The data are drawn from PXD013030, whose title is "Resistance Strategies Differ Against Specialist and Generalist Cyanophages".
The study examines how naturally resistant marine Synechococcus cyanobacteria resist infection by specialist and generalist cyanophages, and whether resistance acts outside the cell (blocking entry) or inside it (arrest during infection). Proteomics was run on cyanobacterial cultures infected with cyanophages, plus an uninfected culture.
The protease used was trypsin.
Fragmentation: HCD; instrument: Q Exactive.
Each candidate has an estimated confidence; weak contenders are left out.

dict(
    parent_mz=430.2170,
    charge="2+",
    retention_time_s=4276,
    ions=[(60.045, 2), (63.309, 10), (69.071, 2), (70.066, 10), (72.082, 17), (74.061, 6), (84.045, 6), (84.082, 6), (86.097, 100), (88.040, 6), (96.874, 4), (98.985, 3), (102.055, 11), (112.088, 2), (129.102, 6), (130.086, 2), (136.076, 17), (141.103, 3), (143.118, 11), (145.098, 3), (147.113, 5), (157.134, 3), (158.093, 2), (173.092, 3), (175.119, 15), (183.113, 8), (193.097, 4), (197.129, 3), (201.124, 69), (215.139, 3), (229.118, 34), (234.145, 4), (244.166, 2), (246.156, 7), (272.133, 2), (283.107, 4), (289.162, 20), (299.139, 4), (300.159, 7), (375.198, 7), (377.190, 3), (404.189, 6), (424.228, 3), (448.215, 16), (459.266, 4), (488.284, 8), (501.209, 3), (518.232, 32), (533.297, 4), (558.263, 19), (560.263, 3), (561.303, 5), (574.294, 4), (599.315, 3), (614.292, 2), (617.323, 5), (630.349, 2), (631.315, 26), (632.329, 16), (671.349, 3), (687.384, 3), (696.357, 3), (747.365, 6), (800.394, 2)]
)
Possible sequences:
1) DLINDNR (99%)
Chemical formula: C34H58N12O14
Explained intensity: 52%
Cleavages seen: 5 of 6
Measured neutral mass: 858.419 Da
Peak annotations: imm L/I = 86.097, a2+ = 201.124, b2+ = 229.118, y4+ = 518.232, y5+ = 631.315, y2+ = 289.162, y1+ = 175.119, a1+ = 88.040, y3+ = 404.189, y4-NH3+ = 501.209, y1-NH3+ = 158.093, y2-NH3+ = 272.133, y5-NH3+ = 614.292, imm R-NH3 = 112.088
Apparently also in the isolation window: RQASDIEIEAR/3 at m/z 429.89, with y2+ = 246.156, y3+ = 375.198, y4+ = 488.284, b5+ = 558.263, y5+ = 617.323, b6+ = 671.349, b7+ = 800.394